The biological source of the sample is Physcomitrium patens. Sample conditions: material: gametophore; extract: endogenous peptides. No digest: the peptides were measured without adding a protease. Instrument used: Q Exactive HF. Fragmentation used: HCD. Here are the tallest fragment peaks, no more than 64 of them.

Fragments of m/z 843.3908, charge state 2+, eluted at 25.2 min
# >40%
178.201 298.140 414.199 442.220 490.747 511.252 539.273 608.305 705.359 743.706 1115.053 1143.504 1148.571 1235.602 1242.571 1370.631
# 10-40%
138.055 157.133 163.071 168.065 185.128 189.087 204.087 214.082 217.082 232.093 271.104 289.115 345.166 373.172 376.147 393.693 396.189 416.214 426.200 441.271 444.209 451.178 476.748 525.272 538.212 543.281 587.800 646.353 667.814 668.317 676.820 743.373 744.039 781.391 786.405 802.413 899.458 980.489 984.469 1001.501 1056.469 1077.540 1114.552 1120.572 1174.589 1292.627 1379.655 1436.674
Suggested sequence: DTVGAVSRTNFSGSGSSG - 0.99
PTMs: none | Elemental formula: C67H108N22O29 | Calculated mass: 1684.7653 Da | Error: +1.1 ppm | Precursor neutral mass: 1684.767 Da
Identified fragments: y2 (163.071), a2 (189.087), b2 (217.082), y3-H2O (232.093), y4-H2O (289.115), b3-H2O (298.140), b4 (373.172), y5-H2O (376.147), a5 (416.214), b5-H2O (426.200), b5 (444.209), y6 (451.178), b6-H2O (525.272), y7 (538.212), b6 (543.281), y15-H2O^2+ (676.820), b8 (786.405), b10-NH3 (984.469), b10 (1001.501), y11 (1056.469), a11 (1120.572), y12 (1143.504), b11 (1148.571), b12 (1235.602), y13 (1242.571), b13 (1292.627), y15 (1370.631), b14 (1379.655), b15 (1436.674)
Probably mixed in: PDQGPPPPPPPPPPPSN/2 at m/z 842.92, with y4 (414.199), y5 (511.252), y6 (608.305), y7 (705.359), y8 (802.413), y9 (899.458), b10 (980.489), b11 (1077.540), b12 (1174.589)